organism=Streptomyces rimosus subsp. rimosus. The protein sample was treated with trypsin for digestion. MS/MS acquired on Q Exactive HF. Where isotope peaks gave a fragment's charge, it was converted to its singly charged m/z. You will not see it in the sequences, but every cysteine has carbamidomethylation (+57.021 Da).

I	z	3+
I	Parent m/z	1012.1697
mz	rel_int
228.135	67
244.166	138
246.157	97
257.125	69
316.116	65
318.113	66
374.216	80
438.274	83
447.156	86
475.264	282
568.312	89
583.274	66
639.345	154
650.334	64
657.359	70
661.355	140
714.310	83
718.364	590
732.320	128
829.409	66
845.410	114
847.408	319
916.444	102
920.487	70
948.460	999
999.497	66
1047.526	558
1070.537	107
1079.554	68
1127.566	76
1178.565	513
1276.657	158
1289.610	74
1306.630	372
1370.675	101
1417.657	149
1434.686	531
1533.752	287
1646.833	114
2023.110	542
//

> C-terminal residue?
Arginine [R].

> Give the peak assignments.
- 948.460: y8
- 718.364: y6
- 1047.526: y9
- 1434.686: y12
- 1178.565: y10
- 1306.630: y11
- 847.408: y7
- 1533.752: y13
- 475.264: y4
- 1417.657: y12-17
- 732.320: b7
- 845.410: b8
- 1646.833: y14
- 916.444: b9
- 1370.675: b15-18
- 246.157: y2
- 447.156: b4
- 714.310: b7-18
- 374.216: y3
- 257.125: int(QQ)
- 228.135: int(VQ)
- 318.113: b3
- 316.116: int(DAE)

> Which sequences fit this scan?
MDAELTALATAGATALVQQMVTEGWTQAR
Estimated confidence: 99%

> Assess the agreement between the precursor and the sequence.
The calculated value is m/z 1012.1706, and the resulting error is -0.9 ppm.